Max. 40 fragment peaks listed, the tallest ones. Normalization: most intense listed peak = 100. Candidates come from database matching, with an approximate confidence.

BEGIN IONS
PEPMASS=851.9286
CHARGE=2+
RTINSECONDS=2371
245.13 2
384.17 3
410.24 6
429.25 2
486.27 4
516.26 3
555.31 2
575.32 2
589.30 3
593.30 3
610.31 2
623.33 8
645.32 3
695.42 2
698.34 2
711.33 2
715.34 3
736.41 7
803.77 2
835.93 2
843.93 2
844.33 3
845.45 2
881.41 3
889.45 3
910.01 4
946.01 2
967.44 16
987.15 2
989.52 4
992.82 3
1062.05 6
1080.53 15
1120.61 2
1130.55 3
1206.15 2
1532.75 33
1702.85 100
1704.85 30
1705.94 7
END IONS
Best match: GLPFAHLSTDAVFDGR - fairly high, 90%
Elemental formula: C77H115N21O23
Share of listed intensity explained: 61%
Bonds covered: 5 of 15
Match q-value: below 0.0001
Protein: dTDP-4-dehydrorhamnose reductase (CCNA_03730, A0A0H3CFS1)
Residues: 92-107
Protein's organism: Caulobacter vibrioides
Neutral mass: 1701.843 Da
Order not shown by the fragments: G1-L2, P3-A5, S8-A11, V12-R16
Peak assignments:
593.30	y5
967.44	y9
1080.53	y10
1532.75	y14
486.27	b5
623.33	b6
736.41	b7
1702.85	precursor
429.25	internal-LPFA

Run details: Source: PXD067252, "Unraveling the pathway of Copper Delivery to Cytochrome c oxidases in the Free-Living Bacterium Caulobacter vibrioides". Material from Caulobacter vibrioides NA1000 was analysed. Sample conditions: strain: NA1000; material: whole cells. Protein cleavage by trypsin. These spectra were measured on timsTOF Pro.